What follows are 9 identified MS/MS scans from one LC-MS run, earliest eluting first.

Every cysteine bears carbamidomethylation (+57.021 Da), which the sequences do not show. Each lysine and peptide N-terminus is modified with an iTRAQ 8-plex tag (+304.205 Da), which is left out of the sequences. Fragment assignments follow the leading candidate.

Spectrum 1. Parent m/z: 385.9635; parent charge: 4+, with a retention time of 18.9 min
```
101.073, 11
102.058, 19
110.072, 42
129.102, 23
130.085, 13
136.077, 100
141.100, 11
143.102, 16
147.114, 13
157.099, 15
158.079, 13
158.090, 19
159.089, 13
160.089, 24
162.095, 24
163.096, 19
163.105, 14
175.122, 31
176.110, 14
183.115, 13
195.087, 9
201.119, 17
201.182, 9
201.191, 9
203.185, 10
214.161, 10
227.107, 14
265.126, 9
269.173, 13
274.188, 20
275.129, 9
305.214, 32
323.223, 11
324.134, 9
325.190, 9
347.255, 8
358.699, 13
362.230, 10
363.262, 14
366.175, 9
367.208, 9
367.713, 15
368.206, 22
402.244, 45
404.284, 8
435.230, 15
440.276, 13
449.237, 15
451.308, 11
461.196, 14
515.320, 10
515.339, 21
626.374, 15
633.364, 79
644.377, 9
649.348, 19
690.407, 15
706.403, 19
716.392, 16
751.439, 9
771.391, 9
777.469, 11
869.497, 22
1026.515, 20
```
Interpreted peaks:
ion	m/z
y1 +R	175.122
y2 +V	274.188
y3 +Q	402.244
y4 +L	515.339
y5 +E	644.377
b3 +RGD	633.364
b4^2 +T	367.713
b5^2 +Y	449.237
b6 +E	1026.515
y1-NH3	158.090
y5-H2O	626.374
b4-H2O	716.392
b4-H2O^2	358.699
immonium Y	136.077
tag ion	305.214
Match: RGDTYELQVR [high]
Modified residues: only the fixed ones; Backbone bonds with an ion: 7 of 9; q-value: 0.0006; Neutral mass: 1539.825 Da

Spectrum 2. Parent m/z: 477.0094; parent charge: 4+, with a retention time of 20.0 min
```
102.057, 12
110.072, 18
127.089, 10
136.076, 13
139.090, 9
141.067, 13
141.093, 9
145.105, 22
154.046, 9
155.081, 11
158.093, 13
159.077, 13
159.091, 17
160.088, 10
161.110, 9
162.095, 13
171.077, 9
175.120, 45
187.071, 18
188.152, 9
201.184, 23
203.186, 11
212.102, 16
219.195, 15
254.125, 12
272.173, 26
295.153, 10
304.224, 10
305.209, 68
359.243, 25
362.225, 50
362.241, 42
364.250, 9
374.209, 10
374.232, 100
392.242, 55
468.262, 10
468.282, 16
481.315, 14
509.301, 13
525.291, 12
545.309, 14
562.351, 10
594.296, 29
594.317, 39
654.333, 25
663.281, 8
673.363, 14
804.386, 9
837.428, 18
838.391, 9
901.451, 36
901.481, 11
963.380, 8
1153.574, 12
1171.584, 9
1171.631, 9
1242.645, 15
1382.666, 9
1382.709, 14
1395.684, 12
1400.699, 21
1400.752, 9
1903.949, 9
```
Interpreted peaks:
ion	m/z
y1 +R	175.120
y3 +AL	359.243
y5 +GE	545.309
y7 +GA	673.363
y9 +PM	901.451
y11 +NR	1171.584
y12 +A	1242.645
y14 +GT	1400.699
b1 +S	392.242
b3 +IG	562.351
y1-NH3	158.093
y11-H2O	1153.574
y14-H2O	1382.709
b12-NH3	1400.752
a1	364.250
Match: SIGTANRPMGAGEALR [high]
Modified residues: only the fixed ones; Backbone bonds with an ion: 10 of 15; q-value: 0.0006; Neutral mass: 1904.008 Da

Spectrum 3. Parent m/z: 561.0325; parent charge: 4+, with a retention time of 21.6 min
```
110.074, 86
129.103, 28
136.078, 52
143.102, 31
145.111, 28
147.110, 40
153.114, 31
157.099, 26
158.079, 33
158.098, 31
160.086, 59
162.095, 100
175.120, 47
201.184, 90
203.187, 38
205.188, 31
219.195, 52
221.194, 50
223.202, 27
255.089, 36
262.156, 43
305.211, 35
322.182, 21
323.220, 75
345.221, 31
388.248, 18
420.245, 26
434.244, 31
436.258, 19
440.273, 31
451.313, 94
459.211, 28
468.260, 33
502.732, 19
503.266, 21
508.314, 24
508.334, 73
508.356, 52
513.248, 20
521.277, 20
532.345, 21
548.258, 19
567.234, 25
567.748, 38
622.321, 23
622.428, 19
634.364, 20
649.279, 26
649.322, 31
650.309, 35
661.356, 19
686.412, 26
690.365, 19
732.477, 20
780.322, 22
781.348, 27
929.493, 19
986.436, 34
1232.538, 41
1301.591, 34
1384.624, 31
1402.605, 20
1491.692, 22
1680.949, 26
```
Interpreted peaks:
ion	m/z
y1 +K	451.313
y2 +G	508.334
b1 +D	420.245
b3 +ND	649.322
b5^2 +MH	459.211
b6^2 +S	502.732
b8 +EV	1232.538
b11 +STA	1491.692
b6-H2O	986.436
b9-H2O	1301.591
b10-H2O	1402.605
immonium H	110.074
Match: DNDMHSEVSTAELGK [high]
Modified residues: only the fixed ones; Backbone bonds with an ion: 8 of 14; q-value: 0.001; Neutral mass: 2240.101 Da

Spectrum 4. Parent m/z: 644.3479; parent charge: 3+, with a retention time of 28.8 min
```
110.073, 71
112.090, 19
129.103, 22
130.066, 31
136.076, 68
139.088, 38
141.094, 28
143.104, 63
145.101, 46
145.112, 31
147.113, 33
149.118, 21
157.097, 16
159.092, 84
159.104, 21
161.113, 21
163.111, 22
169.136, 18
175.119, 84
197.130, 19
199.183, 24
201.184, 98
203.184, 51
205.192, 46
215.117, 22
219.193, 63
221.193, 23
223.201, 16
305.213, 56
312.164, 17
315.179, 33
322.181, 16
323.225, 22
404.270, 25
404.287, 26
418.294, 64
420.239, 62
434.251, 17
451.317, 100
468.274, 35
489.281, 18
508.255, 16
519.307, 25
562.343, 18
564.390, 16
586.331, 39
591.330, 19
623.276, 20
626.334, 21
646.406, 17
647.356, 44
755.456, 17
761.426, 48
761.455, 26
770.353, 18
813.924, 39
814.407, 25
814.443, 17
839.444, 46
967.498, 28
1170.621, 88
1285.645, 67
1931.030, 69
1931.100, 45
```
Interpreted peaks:
ion	m/z
y1 +R	175.119
y5	489.281
y7^2 +PG	322.181
y11	1170.621
y12 +D	1285.645
b1 +L	418.294
b3 +LD	646.406
b4 +D	761.426
y2-NH3	215.117
y7-NH3	626.334
y9-NH3	839.444
y10-NH3	967.498
immonium W	159.092
tag ion	305.213
Match: LLDDWQGRPGASVGR [fairly high]
Modified residues: only the fixed ones; Backbone bonds with an ion: 6 of 14; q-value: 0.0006; Neutral mass: 1930.022 Da

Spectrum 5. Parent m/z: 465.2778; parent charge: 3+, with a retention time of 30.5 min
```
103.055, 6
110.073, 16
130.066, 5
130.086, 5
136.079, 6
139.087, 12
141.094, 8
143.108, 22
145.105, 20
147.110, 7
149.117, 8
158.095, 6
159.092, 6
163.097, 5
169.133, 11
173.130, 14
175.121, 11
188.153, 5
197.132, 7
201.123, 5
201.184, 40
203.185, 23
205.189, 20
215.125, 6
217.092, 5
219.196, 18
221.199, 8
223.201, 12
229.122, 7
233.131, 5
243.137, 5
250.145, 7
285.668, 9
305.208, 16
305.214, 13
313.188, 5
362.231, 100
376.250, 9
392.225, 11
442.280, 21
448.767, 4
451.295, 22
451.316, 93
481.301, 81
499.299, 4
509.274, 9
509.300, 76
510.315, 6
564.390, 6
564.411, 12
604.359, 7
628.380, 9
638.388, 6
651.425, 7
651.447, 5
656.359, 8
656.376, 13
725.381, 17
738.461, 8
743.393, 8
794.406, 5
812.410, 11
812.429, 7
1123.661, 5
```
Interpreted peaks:
ion	m/z
y1 +K	451.316
y2 +L	564.411
y3 +S	651.425
y4 +S	738.461
b1 +G	362.231
b2 +F	509.300
b3 +F	656.376
b4 +S	743.393
b4-H2O	725.381
b5-H2O	812.429
a2	481.301
a3	628.380
internal SL	201.123
tag ion	305.208
Match: GFFSSLK [high]
Modified residues: only the fixed ones; Backbone bonds with an ion: 6 of 6; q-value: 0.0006; Neutral mass: 1392.812 Da

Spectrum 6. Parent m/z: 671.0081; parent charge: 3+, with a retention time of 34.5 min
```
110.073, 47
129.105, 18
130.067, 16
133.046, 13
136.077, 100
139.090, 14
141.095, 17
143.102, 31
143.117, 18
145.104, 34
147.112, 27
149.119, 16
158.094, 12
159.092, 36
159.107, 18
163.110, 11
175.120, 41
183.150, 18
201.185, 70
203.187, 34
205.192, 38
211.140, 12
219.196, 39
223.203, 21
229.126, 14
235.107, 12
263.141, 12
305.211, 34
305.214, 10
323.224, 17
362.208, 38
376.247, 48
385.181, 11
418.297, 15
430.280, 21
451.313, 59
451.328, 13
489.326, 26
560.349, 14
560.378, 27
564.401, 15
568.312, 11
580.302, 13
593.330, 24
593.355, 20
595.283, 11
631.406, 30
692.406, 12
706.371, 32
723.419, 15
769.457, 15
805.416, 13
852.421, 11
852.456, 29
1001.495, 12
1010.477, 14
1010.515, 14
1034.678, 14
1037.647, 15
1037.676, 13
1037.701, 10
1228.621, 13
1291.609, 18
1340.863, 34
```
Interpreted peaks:
ion	m/z
y1 +R	175.120
y4 +ALA	430.280
y5 +Y	593.330
y6 +V	692.406
y7 +C	852.456
y9 +GT	1010.515
b3 +RFD	723.419
b3^2	362.208
b7^2	580.302
y1-NH3	158.094
y2-NH3	229.126
b3-NH3	706.371
immonium Y	136.077
tag ion	305.214
Match: RFDFMGTCVYALAR [high]
Modified residues: only the fixed ones; Backbone bonds with an ion: 7 of 13; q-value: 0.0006; Neutral mass: 2010.002 Da

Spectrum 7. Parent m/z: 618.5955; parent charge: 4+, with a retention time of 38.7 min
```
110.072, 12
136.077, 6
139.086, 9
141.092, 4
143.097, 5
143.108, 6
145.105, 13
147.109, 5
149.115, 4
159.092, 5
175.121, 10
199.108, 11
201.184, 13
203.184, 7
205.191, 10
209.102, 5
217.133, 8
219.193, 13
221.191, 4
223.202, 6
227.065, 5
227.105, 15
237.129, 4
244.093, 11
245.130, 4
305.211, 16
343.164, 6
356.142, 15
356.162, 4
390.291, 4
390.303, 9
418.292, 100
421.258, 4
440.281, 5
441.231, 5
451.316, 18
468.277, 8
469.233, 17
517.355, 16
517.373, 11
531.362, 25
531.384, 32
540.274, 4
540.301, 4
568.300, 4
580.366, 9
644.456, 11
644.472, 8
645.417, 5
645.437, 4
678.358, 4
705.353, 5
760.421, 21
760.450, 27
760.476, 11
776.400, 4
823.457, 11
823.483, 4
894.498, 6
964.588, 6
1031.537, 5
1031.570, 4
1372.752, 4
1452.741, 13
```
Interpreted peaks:
ion	m/z
y1 +K	451.316
y2 +E	580.366
y4 +GW	823.457
y5 +A	894.498
y6 +H	1031.570
y9 +ELV	1372.752
b1 +L	418.292
b2 +V	517.373
b3 +Q	645.417
b4 +D	760.450
y9-NH3^2	678.358
a1	390.303
internal PEE	356.142
internal LVHA	421.258
internal LPEE	469.233
internal PEELV	568.300
internal PEELVH	705.353
immonium H	110.072
immonium W	159.092
tag ion	305.211
Match: LVQDLPEELVHAGWEK [fairly high]; else LIILM(ox)DPFEDDLKER [very low]
More than one sequence is compatible with the scan.
Modified residues: only the fixed ones; Backbone bonds with an ion: 10 of 15; Neutral mass: 2470.353 Da

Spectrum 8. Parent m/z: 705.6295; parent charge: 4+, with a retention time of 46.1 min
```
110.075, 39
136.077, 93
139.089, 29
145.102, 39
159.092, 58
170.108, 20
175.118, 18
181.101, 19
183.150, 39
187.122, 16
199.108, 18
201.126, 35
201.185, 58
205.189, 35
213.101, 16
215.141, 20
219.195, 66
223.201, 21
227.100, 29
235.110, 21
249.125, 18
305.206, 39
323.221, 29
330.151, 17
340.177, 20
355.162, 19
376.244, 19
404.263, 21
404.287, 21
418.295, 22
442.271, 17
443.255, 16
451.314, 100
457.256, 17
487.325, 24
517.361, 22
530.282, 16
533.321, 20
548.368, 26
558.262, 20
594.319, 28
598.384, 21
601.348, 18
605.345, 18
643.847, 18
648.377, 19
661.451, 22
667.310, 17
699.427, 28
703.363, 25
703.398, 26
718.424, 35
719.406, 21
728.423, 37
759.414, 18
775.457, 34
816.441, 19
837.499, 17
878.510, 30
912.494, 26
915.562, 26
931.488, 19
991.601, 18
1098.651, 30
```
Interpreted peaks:
ion	m/z
y1 +K	451.314
y2 +F	598.384
y3 +T	699.427
b2 +EV	533.321
b4 +LE	775.457
b5 +H	912.494
b6^2 +F	530.282
b8^2 +AG	594.319
b9^2 +V	643.847
Match: EVLEHFAGVFTMMNPLTFK [high]
Modified residues: only the fixed ones; Backbone bonds with an ion: 9 of 18; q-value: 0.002; Neutral mass: 2818.489 Da

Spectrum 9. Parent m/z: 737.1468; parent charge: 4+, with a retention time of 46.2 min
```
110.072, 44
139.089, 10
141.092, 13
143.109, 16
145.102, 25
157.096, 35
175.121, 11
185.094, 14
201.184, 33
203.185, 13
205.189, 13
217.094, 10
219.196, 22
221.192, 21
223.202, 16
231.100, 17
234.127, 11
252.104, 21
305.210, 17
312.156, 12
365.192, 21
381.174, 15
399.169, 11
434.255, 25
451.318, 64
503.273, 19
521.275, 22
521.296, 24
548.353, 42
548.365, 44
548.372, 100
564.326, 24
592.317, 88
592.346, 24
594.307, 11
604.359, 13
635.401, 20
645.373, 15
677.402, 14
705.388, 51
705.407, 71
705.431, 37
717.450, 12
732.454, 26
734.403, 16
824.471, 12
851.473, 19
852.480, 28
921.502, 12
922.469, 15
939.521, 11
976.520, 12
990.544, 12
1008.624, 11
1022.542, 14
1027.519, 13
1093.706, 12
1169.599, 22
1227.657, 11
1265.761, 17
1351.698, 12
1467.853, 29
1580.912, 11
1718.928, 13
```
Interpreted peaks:
ion	m/z
y1 +K	451.318
y2 +P	548.372
y3 +S	635.401
y4 +P	732.454
y8	1227.657
b1 +E	434.255
b3 +SA	592.317
b4 +L	705.407
b5 +F	852.480
b8 +STE	1169.599
b13	1718.928
b2-H2O	503.273
b6-H2O	921.502
b7-H2O	1022.542
b10-H2O	1351.698
a3	564.326
internal TE	231.100
internal LHN	365.192
immonium H	110.072
Match: ESALFSTELSVLHNFFSPSPK [high]
Modified residues: only the fixed ones; Backbone bonds with an ion: 10 of 20; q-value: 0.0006; Neutral mass: 2944.558 Da

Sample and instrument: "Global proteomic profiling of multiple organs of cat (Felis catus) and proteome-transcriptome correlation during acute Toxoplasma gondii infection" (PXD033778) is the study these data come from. The sample comes from Felis catus. Cats were orally infected with Toxoplasma gondii PRU cysts or given PBS, and six organs were harvested on day 7 post-infection. iTRAQ 8-plex proteomics compared infected and control cats in each organ. Experimental condition: time: 7 days post-infection. The enzyme used for digestion was trypsin. The mass spectrometer was TripleTOF 5600.